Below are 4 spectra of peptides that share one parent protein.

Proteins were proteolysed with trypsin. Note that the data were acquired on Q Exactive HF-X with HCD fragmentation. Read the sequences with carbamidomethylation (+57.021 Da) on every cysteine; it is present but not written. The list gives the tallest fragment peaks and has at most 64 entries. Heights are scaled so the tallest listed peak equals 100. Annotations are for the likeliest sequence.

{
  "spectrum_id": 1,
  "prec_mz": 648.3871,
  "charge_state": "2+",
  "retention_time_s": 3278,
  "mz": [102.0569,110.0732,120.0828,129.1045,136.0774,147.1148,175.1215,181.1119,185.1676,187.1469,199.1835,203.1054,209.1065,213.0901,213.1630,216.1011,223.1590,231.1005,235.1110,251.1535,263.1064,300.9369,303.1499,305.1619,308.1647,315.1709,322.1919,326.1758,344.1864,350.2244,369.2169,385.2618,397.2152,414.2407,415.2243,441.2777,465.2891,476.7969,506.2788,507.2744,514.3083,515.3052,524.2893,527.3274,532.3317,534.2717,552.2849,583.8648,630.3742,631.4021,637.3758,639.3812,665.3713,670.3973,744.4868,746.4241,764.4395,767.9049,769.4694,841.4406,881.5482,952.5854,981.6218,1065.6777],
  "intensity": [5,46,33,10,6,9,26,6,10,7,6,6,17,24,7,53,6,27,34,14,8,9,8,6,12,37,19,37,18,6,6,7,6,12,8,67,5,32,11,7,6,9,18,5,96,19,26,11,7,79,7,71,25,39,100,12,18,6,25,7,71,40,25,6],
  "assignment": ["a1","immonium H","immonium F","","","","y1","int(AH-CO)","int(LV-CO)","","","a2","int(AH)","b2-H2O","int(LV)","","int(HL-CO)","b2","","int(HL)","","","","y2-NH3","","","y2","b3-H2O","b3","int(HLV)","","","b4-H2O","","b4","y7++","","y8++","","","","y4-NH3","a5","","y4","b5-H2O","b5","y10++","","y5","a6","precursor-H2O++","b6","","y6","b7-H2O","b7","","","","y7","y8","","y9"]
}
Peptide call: ETIAHLVPLFR
ID confidence: 99%
Likely interfering peptide: TNVVLVGVELPR [z=2] - 216.10 b2, 315.17 b3, 385.26 y3, 414.24 b4, 514.31 y4, 527.33 b5, 670.40 y6, 769.47 y7, 981.62 y9

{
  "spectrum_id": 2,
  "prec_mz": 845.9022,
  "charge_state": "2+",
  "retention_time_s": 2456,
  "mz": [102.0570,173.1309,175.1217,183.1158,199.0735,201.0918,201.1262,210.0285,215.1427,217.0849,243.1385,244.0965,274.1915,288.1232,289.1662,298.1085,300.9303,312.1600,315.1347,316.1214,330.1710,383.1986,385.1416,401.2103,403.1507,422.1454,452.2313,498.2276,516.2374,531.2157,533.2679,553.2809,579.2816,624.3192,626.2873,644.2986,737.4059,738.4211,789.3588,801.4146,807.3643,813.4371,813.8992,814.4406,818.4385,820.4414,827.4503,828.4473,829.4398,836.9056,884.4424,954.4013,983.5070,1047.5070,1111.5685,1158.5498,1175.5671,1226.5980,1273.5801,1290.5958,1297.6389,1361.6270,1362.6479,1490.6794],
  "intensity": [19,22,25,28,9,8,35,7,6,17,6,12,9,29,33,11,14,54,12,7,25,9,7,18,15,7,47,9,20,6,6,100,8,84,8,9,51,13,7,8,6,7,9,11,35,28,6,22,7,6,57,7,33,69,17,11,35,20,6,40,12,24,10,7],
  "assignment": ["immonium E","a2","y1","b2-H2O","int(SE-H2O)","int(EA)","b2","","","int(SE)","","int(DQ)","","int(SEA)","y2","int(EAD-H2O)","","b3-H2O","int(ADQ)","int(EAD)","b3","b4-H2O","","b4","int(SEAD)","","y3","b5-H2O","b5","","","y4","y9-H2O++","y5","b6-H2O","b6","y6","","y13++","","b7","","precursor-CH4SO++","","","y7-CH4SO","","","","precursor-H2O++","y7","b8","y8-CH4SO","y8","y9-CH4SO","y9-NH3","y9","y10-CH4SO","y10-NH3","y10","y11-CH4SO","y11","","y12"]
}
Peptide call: LSEADQYM[Oxidation]LATYNR
ID confidence: 99%

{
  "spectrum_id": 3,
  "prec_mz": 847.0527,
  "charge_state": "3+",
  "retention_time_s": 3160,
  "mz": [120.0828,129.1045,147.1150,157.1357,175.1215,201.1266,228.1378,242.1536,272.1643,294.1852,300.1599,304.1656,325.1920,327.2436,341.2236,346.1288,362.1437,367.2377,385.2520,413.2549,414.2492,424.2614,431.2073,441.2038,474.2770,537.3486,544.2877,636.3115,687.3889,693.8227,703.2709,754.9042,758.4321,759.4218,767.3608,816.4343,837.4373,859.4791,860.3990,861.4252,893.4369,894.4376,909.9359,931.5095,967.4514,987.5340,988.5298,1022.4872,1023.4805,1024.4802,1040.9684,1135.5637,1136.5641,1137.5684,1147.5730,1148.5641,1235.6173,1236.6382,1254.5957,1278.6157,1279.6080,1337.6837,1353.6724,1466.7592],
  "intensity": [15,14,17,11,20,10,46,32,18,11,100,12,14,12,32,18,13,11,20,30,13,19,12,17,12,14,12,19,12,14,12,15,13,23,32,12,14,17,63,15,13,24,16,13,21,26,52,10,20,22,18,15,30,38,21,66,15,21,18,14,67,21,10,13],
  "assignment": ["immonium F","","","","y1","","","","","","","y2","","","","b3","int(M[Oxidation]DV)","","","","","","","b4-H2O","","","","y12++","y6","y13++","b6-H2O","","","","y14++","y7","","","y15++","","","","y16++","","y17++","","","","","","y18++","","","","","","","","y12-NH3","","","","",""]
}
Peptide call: ETDIM[Oxidation]DVWFDSGSSHEGVLNER
ID confidence: 99%
Likely interfering peptide: ADLIMCGATGLNAVER [z=2] - 300.16 b3, 474.28 y4, 544.29 b5, 859.48 y8, 987.53 y10, 1147.57 y11, 1278.62 y12

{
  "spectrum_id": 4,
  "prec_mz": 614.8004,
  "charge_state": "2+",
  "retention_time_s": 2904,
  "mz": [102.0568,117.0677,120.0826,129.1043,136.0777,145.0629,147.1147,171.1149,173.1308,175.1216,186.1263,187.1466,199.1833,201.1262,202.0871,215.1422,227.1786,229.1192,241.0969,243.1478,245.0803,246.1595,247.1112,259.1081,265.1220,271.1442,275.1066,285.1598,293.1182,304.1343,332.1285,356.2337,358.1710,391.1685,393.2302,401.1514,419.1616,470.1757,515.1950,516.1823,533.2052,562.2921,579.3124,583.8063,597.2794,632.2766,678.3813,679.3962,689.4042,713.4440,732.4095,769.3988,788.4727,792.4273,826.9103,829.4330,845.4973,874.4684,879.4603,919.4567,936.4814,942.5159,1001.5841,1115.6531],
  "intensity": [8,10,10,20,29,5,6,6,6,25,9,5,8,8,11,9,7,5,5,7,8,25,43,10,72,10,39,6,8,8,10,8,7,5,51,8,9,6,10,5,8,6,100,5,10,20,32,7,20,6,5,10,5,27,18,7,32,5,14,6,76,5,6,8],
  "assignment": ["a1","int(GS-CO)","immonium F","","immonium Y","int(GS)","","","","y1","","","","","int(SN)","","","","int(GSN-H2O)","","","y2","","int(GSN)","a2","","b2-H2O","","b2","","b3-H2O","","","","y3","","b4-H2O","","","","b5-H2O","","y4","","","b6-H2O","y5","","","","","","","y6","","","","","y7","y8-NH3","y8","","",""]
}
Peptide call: EYGSNVWFAR
ID confidence: 99%
Likely interfering peptide: IGGGVGVSLSNLR [z=2] - 171.11 b2, 285.16 b4, 689.40 y6, 788.47 y7, 845.50 y8, 1001.58 y10

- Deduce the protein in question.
  Isoleucine--tRNA ligase (ileS, A0A1D2JR27, Brochothrix thermosphacta).

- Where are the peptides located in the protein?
  ETIAHLVPLFR (476-486), EYGSNVWFAR (487-496), ETDIMDVWFDSGSSHEGVLNER (519-540), LSEADQYMLATYNR (672-685).

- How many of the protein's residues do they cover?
  The coverage comes to 57 of 926 residues, or 6%.